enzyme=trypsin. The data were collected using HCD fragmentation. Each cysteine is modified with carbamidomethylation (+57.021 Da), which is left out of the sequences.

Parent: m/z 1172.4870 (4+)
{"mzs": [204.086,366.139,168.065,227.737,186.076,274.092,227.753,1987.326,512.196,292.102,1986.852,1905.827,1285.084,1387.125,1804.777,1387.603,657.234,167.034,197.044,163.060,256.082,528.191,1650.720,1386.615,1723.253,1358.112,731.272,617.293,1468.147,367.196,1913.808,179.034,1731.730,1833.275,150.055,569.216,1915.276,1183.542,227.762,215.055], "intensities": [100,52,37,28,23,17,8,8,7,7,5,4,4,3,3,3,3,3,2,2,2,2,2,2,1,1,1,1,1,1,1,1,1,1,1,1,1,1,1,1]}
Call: no confident match